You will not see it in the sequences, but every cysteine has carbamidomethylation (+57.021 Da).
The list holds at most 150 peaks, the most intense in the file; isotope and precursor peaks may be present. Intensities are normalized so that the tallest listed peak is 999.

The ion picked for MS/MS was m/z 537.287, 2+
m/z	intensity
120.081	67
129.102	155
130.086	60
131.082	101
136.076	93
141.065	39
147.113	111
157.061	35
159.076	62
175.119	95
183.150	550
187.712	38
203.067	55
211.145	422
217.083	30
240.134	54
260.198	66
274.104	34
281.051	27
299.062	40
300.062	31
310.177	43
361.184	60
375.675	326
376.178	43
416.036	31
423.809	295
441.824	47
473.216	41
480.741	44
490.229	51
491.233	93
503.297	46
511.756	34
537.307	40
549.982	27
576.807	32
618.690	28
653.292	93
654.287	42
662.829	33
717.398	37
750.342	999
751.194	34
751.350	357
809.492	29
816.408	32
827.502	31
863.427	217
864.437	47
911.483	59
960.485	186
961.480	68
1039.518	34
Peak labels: y1 at 175.119 | y3 at 361.184 | y4 at 490.229 | y5 at 653.292 | y6 at 750.342 | y6++ at 375.675 | y7 at 863.427 | y8 at 960.485 | y8++ at 480.741 | b2 at 211.145 | a2 at 183.150 | imm. Y at 136.076 | y6++ iso1 at 376.178 | y6 iso1 at 751.350 | y7 iso1 at 864.437 | y8 iso1 at 961.480
Putative peptide: IPLPYEGER
How sure: 99%
Alternatives: none
Modified residues: none; Formula: C49H76N12O15; Theoretical neutral mass: 1072.5553 Da; Share of listed intensity explained: 64%; Backbone bonds with an ion: 7 of 8; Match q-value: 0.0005; Residues the ladder does not order: G7-E8

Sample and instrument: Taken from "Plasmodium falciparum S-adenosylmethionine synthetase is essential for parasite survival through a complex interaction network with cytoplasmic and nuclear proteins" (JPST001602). Conditions of this sample: organism: Plasmodium falciparum; strain: NF54; extract: streptavidin pull-down of biotinylated proteins; method: nanoLC-MS/MS Orbitrap Exploris 480 DDA positive mode. Protein cleavage by trypsin. Note that fragmentation was by HCD.